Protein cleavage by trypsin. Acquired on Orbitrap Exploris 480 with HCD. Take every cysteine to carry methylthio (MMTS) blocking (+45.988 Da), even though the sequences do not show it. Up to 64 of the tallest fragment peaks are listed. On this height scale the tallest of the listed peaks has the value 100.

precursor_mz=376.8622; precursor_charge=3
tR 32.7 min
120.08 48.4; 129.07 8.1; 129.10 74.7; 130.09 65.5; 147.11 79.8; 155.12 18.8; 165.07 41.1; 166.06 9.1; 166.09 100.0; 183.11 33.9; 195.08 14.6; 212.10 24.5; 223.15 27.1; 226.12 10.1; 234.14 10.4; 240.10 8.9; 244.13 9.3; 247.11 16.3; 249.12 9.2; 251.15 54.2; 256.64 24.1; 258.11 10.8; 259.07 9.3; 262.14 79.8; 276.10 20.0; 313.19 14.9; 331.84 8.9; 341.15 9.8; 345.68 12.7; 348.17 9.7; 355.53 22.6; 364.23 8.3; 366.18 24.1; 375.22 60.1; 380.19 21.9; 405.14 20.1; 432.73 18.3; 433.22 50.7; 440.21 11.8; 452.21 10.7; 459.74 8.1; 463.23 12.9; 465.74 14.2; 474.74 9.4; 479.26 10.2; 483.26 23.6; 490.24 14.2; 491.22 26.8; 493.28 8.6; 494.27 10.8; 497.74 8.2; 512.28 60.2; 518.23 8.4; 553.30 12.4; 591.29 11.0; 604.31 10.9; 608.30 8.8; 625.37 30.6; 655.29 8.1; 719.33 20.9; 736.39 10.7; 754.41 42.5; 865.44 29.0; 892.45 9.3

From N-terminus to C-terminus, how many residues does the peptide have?
Its length is 9 residues.

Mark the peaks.
ion	m/z
y1 +K	147.11
y2 +D	262.14
y3 +L	375.22
y4 +H	512.28
y4++	256.64
y5 +I	625.37
y5++	313.19
y6 +E	754.41
b2 +VM[+15.9949]	247.11
y1-H2O	129.10
y1-NH3	130.09
y2-H2O	244.13
y4-H2O	494.27
y6-H2O	736.39
y7-NH3	865.44
y7-H2O++	432.73
y7-NH3++	433.22
b2-CH4SO	183.11
b4-CH4SO	440.21
b5-CH4SO	553.30
precursor-CH4SO+++	355.53
int. IHL	364.23
int. HLD	366.18
int. EIH	380.19
int. M[+15.9949]QE	405.14
int. IHLD	479.26
int. EIHL	493.28
int. M[+15.9949]QEI	518.23

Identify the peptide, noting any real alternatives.
VM[+15.9949]QEIHLDK
Assignment confidence: near certain

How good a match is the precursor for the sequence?
A theoretical m/z of 376.8621 puts the error at +0.2 ppm.

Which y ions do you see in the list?
y1, y2, y3, y4, y5 and y6.

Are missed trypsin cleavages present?
Zero missed sites.